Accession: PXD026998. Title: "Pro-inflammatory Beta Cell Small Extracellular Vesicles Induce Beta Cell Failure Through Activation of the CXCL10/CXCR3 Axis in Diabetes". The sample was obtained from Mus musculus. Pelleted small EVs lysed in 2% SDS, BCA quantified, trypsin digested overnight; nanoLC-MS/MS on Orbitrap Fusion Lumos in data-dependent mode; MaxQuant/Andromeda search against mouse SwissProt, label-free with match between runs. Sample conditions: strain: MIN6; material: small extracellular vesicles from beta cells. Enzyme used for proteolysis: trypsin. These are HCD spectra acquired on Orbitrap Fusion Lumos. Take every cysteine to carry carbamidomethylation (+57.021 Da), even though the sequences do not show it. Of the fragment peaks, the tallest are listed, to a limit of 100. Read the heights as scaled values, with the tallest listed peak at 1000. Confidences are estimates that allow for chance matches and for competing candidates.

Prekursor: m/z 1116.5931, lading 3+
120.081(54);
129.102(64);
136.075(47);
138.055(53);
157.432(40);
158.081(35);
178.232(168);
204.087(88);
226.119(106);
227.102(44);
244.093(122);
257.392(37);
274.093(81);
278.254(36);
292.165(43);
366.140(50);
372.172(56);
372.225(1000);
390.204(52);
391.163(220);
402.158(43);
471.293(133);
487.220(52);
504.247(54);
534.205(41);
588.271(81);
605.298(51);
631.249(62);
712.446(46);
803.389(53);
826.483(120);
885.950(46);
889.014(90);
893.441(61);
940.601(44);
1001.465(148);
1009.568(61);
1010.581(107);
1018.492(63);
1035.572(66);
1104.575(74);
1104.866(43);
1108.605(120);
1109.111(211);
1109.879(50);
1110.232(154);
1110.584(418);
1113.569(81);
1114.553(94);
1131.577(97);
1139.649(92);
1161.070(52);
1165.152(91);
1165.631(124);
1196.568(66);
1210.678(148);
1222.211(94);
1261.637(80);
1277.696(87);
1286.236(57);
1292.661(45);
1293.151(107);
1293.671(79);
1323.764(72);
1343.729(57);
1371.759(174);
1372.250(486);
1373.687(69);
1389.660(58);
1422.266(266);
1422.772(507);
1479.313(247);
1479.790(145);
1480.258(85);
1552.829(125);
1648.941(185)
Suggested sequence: QDFLTGDQLLFEYKPEVIAEALNQLVPQK via the M+1 peak
Posterior probability: 90%
PTMs: none | Calculated mass: 3345.7497 Da | Bond coverage: 16 of 28 | Order not shown by the fragments: Q1-D2, G6-L9, F11-Y13, P15-V17, A21-L22, Q24-L25, P27-K29
Peak labels:
y3: 372.225
y4: 471.293
y6: 712.446
y7: 826.483
y9: 1010.581
y10: 1139.649
y11: 1210.678
y12: 1323.764
y15: 1648.941
y16^2: 889.014
y19^2: 1108.605
y20^2: 1165.152
y24^2: 1371.759
y25^2: 1422.266
b2: 244.093
b3: 391.163
b4: 504.247
b5: 605.298
b9: 1018.492
b10: 1131.577
b19^2: 1104.575
y1-H2O: 129.102
b4-NH3: 487.220
b5-NH3: 588.271
b9-NH3: 1001.465
b10-H2O: 1113.569
b10-NH3: 1114.553
b12-H2O: 1389.660
b24-NH3^2: 1373.687
p-NH3^3: 1110.584
internal-PQ: 226.119
internal-PE: 227.102
internal-YK: 292.165
internal-LFE: 390.204
Imm-F: 120.081
Imm-Y: 136.075
y19^2 M+1: 1109.111
y24^2 M+1: 1372.250
y25^2 M+1: 1422.772